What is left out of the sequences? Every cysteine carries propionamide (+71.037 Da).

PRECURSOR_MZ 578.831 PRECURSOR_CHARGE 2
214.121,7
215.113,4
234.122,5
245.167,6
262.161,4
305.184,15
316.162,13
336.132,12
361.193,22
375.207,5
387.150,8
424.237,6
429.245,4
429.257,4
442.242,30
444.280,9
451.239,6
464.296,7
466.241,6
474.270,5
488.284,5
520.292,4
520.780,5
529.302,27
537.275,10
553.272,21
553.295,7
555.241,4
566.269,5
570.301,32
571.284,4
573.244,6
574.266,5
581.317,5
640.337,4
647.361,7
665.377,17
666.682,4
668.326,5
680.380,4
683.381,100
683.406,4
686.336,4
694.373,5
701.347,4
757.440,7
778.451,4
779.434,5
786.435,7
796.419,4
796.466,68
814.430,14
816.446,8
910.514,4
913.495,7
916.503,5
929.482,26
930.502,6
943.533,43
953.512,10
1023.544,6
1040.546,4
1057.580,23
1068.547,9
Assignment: VNFLLQHSAK - 0.99
Mods: none
Theoretical neutral mass: 1155.6400 Da
Matched intensity: 60%
Backbone bonds with an ion: 7 of 9
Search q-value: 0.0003
Measured neutral mass: 1155.647 Da
Cleavage: one end was not made by the enzyme
Assignments: 214.121 = b2, 305.184 = y3, 361.193 = b3, 424.237 = y4-H2O, 442.242 = y4, 466.241 = int(LQHS), 474.270 = b4, 520.292 = y9-H2O++, 520.780 = y9-NH3++, 529.302 = y9++, 553.272 = y5-NH3, 570.301 = y5, 665.377 = y6-H2O, 683.381 = y6, 778.451 = y7-H2O, 779.434 = y7-NH3, 796.466 = y7, 943.533 = y8, 1040.546 = y9-NH3, 1057.580 = y9

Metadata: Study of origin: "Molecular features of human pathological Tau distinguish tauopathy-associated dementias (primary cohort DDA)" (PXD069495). The analysed material came from Homo sapiens. Protease: trypsin. Run on timsTOF Pro.